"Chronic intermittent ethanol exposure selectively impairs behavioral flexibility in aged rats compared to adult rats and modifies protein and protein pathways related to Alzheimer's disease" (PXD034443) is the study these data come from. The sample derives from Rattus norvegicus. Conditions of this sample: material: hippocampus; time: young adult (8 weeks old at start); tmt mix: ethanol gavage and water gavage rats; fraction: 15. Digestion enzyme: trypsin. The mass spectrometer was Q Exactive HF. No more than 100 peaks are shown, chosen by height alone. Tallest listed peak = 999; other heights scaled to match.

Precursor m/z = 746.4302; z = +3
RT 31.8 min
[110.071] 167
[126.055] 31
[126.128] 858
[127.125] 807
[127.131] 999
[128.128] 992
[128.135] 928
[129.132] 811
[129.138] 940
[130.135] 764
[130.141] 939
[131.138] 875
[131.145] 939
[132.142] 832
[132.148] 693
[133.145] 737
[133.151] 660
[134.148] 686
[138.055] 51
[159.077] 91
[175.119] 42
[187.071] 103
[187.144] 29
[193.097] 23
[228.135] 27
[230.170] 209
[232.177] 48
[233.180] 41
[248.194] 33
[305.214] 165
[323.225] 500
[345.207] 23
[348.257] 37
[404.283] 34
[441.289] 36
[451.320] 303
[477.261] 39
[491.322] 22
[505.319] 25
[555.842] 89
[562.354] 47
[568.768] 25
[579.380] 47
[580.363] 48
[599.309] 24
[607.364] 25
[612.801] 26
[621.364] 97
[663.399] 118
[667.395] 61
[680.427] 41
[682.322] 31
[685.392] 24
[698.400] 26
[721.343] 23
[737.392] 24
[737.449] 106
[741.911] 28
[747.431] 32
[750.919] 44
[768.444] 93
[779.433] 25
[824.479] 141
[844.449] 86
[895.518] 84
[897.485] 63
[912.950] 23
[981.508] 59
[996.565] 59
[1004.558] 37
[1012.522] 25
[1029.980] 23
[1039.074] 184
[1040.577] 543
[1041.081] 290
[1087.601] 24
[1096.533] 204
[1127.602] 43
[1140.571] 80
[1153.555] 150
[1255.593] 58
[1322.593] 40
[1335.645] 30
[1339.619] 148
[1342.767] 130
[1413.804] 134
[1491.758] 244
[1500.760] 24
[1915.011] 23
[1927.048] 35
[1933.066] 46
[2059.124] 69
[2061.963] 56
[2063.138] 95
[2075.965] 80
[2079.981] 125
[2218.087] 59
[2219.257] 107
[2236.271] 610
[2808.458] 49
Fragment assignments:
m/z 451.320: y1
m/z 579.380: y2
m/z 680.427: y3
m/z 737.449: y4
m/z 824.479: y5
m/z 895.518: y6
m/z 996.565: y7
m/z 1127.602: y8
m/z 1500.760: y12
m/z 441.289: b3^2
m/z 505.319: b4^2
m/z 555.842: b5^2
m/z 621.364: b6^2
m/z 1342.767: b7
m/z 1413.804: b8
m/z 750.919: b9^2
m/z 779.433: b10^2
m/z 562.354: y2-17
m/z 663.399: y3-17
m/z 698.400: b8-18^2
m/z 741.911: b9-18^2
m/z 305.214: tag ion
m/z 126.128: reporter ion
m/z 127.125: reporter ion
m/z 127.131: reporter ion
m/z 128.128: reporter ion
m/z 128.135: reporter ion
m/z 129.132: reporter ion
m/z 129.138: reporter ion
m/z 130.135: reporter ion
m/z 130.141: reporter ion
m/z 131.138: reporter ion
m/z 131.145: reporter ion
m/z 132.142: reporter ion
m/z 132.148: reporter ion
m/z 133.145: reporter ion
m/z 133.151: reporter ion
m/z 134.148: reporter ion
Peptide candidates:
1) [TMTpro]-K[TMTpro]GSQTMTASGTQK[TMTpro] (99%)
PTMs: a TMTpro tag on the N-terminus, a TMTpro tag on K1 and a TMTpro tag on K13
Chemical formula: C76[13C]21H168N20[15N]6O30S
Precursor error: +0.9 ppm
Bond coverage: 11 of 12
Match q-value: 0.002
Protein: Protein piccolo (Pclo, Q9JKS6)
Observed mass: 2236.269 Da
Peptide ends: one end was not made by the enzyme
Order not shown by the fragments: G2-S3